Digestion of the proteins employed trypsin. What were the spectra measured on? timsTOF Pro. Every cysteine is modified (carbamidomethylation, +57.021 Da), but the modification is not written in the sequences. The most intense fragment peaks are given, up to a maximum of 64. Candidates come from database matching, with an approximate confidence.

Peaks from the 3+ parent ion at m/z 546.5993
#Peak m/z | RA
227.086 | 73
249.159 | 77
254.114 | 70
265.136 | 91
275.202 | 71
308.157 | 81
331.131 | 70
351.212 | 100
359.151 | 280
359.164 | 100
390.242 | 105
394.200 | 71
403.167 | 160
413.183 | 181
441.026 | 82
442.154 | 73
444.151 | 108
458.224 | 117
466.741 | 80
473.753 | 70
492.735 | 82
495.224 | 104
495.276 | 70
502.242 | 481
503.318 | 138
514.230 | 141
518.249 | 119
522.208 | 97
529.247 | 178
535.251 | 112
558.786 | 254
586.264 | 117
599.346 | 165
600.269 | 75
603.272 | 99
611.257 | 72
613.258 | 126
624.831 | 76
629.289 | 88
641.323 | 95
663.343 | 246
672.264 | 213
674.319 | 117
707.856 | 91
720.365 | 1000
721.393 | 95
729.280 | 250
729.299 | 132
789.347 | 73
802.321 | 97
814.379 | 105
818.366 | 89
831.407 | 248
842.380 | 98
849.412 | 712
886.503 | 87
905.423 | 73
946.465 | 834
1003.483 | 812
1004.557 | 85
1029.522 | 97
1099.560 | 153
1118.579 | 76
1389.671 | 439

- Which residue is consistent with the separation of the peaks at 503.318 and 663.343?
  That is a gap of 160.025, so it matches cysteine (C) with carbamidomethylation (residue mass 160.031).

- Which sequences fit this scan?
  {"TEQYLGPEGCLDKK": "99%"}

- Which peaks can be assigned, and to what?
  [(275.202, "y2"), (359.151, "b3"), (390.242, "y3"), (444.151, "internal PEGC"), (502.242, "y9 2+"), (503.318, "y4"), (522.208, "b4"), (558.786, "y10 2+"), (663.343, "y5"), (672.264, "internal PEGCLD"), (674.319, "b6-H2O"), (720.365, "y6"), (831.407, "y7-H2O"), (849.412, "y7"), (946.465, "y8"), (1003.483, "y9"), (1099.560, "y10-NH3"), (1389.671, "y12-H2O")]

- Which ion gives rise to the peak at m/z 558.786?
  At m/z 558.786 the ion is y10 2+, which denotes the last 10 residues (LGPEGCLDKK), charge 2+.

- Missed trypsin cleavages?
  1 missed: after K13.

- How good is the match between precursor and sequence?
  The calculated m/z is 546.5995, so the error is -0.4 ppm.

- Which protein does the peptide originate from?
  LOW QUALITY PROTEIN: complement factor I (cfi, A0ABM3EF61, Salmo salar), residues 101 to 114 (shared; other genes: 1).